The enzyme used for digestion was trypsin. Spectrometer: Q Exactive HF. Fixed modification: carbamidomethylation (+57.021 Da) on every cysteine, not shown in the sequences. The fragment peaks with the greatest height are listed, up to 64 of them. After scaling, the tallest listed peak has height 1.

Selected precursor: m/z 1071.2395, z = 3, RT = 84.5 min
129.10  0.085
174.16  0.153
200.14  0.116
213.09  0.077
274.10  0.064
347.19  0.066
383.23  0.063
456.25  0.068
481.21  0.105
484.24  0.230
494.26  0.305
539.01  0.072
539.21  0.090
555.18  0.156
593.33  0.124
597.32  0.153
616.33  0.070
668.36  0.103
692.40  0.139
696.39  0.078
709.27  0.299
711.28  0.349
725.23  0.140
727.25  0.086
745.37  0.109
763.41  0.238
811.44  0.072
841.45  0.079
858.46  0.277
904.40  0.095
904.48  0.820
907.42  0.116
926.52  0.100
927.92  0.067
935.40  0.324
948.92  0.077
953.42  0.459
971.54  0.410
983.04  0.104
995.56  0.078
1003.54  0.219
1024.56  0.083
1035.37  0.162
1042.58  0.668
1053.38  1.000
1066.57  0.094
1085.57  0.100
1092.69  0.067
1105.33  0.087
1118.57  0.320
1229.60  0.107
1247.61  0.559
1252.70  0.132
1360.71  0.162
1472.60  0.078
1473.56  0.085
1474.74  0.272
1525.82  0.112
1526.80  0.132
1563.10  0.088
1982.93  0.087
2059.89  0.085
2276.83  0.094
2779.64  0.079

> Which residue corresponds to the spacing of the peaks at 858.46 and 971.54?
The gap is 113.08, which matches leucine or isoleucine (L/I), residue mass 113.08.

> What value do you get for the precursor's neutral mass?
3210.697 Da; that is (m/z − 1.00728) times 3.

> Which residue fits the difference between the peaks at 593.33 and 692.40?
The two peaks differ by 99.07; this matches valine (V), residue mass 99.07.

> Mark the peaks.
y1-H2O	129.10
PD internal	213.09
DTG internal	274.10
y3	347.19
EIVN internal	456.25
PLSGE internal	484.24
y4	494.26
y5	593.33
PLSGEI internal	597.32
b6	616.33
y6	692.40
b7	745.37
b15^2+	763.41
b16-NH3^2+	811.44
b8	858.46
y8	904.48
b18^2+	926.52
b9	971.54
b19^2+	983.04
y9	1003.54
b10-H2O	1024.56
b10	1042.58
y20^2+	1085.57
y10	1118.57
y11-H2O	1229.60
y11	1247.61
b12	1252.70
y12	1360.71
y13	1474.74
b15	1525.82

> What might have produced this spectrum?
- KDTGTIEIIAPLSGEIVNIEDVPDVVFAEK, 99%

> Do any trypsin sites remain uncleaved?
The chain stayed uncut after K1, which makes 1.

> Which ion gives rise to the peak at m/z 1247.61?
Peak at m/z 1247.61, assigned y11: the last 11 residues (EDVPDVVFAEK), charge 1+.